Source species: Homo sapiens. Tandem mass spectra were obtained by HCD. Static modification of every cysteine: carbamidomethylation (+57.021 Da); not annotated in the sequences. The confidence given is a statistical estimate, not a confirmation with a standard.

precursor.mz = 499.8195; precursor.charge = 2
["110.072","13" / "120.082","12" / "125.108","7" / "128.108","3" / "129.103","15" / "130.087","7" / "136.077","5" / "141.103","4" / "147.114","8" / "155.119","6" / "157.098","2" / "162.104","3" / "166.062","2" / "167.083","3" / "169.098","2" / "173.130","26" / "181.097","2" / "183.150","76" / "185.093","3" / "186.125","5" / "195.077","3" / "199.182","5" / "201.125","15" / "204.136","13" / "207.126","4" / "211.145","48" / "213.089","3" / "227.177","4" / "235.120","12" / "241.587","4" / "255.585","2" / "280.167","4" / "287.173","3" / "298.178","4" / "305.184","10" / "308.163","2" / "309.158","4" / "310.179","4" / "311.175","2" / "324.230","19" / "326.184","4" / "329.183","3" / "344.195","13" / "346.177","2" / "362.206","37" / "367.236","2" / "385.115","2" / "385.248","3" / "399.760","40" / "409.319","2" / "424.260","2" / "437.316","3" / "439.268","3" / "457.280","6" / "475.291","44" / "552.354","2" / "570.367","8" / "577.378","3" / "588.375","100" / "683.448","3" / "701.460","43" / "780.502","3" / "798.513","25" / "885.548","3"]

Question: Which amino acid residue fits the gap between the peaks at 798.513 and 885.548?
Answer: Gap of 87.035 observed, consistent with residue mass 87.032 for serine (S).

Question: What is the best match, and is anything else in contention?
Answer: LSPLLLGTGK
Estimated probability: 0.99
Alternative assignments: n/a

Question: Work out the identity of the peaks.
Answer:
ion	m/z
y1-H2O	129.103
y1-NH3	130.087
y1	147.114
internal SP-CO	157.098
internal SP-H2O	167.083
a2	173.130
internal PL-CO	183.150
internal SP	185.093
y2-H2O	186.125
internal LL-CO	199.182
b2	201.125
y2	204.136
internal PL	211.145
internal LL	227.177
b3-H2O	280.167
y3-H2O	287.173
b3	298.178
y3	305.184
internal PLL	324.230
internal LGTG	329.183
y4-H2O	344.195
y4	362.206
internal LLGT	385.248
y8²⁺	399.760
internal PLLL	437.316
y5-H2O	457.280
y5	475.291
y6-H2O	570.367
y6	588.375
y7-H2O	683.448
y7	701.460
y8-H2O	780.502
y8	798.513
y9	885.548

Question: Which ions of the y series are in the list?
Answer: y1, y2, y3, y4, y5, y6, y7, y8 and y9.

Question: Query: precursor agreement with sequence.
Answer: Expected m/z 499.8159; deviation +7.3 ppm.

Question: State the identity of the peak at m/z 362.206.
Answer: The peak at m/z 362.206 is the ion y4, which here means the last 4 residues (GTGK), charge 1+.